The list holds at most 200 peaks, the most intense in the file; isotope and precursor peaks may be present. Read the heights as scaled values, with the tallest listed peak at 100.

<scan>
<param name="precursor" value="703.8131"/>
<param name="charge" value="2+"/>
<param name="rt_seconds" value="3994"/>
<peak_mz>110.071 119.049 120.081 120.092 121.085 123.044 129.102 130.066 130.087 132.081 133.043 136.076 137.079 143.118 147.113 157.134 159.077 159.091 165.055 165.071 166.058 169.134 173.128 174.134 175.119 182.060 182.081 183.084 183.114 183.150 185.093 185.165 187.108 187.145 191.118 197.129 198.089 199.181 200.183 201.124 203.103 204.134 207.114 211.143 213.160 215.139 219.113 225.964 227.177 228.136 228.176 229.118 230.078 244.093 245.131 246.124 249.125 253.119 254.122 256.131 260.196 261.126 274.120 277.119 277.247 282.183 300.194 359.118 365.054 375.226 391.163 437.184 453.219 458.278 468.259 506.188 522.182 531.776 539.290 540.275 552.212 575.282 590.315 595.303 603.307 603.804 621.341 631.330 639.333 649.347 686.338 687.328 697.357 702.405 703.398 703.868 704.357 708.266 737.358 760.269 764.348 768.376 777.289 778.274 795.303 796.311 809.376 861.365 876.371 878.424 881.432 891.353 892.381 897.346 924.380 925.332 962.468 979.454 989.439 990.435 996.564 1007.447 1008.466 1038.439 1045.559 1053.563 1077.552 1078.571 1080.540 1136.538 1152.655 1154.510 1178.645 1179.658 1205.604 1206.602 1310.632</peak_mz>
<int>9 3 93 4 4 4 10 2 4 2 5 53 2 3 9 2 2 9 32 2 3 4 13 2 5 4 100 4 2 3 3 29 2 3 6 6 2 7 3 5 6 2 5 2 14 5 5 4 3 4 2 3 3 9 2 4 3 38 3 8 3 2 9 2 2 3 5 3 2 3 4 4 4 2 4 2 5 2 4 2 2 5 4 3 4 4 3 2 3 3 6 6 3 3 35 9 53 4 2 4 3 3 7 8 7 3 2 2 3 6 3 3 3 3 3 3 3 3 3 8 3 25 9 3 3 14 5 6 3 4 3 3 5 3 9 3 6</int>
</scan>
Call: LVSWYDNEFAY (confident)
Mods: none
Theoretical neutral mass: 1405.6190 Da
Error: -5.2 ppm
Matched intensity: 48%
Cleavages seen: 7 of 10
Observed mass: 1405.612 Da
Residues the ladder does not order: L1-V2, W4-Y5, N7-E8
Identified fragments: immonium F = 120.081, immonium F M+1 = 121.085, immonium Y = 136.076, immonium Y M+1 = 137.079, immonium W = 159.091, y1 = 182.081, y1 M+1 = 183.084, a2 = 185.165, internal VS = 187.108, internal FA-CO = 191.118, b2 = 213.160, internal FA = 219.113, internal DN = 230.078, internal NE = 244.093, internal SW-CO = 246.124, internal EF-CO = 249.125, y2 = 253.119, y2 M+1 = 254.122, internal SW = 274.120, internal EF = 277.119, b3-H2O = 282.183, b3 = 300.194, internal DNE = 359.118, internal NEF = 391.163, internal SWY = 437.184, b4-H2O = 468.259, internal DNEF = 506.188, internal YDNE = 522.182, internal SWYD = 552.212, a5 = 621.341, b5-H2O = 631.330, b5 = 649.347, b6 = 764.348, b7-NH3 = 861.365, a8 = 979.454, b8-H2O = 989.439, b8-NH3 = 990.435, b8 = 1007.447, b9 = 1154.510

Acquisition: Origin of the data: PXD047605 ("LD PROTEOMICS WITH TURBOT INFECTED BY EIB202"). The analysed material came from Scophthalmus maximus. Liver homogenised in sucrose buffer, lipid droplets purified by ultracentrifugation and washing, proteins extracted; 4D label-free LC-MS/MS on Q Exactive HF. Experimental condition: material: liver lipid droplets; time: 48 hours post-injection; treatment: PBS injection (control). The proteins were cleaved with trypsin. Acquired on Q Exactive HF with HCD.